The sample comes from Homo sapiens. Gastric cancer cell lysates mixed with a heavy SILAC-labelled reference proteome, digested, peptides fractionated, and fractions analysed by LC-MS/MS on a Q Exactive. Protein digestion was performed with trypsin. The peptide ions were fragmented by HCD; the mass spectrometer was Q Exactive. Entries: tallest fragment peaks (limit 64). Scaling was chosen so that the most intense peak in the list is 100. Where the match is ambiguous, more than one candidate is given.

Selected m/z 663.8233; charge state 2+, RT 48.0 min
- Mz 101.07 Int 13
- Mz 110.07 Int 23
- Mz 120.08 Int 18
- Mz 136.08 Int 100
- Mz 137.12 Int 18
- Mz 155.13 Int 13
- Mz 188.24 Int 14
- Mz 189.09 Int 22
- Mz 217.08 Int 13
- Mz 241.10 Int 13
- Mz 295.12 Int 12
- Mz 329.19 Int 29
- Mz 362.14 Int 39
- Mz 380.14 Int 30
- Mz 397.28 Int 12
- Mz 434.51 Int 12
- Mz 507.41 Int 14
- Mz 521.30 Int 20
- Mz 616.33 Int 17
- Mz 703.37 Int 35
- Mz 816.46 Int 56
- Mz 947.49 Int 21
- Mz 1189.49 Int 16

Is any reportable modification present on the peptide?
Yep: a heavy SILAC label on K12.

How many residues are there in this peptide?
12 residues long.

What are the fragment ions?
136.08 = imm. Y; 137.12 = y1-H2O; 155.13 = y1; 189.09 = a2; 217.08 = b2; 329.19 = y3; 362.14 = b3-H2O; 380.14 = b3; 616.33 = y6; 703.37 = y7; 816.46 = y8; 947.49 = y9

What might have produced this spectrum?
DTYMLSSTVSSK(+8.01) 0.99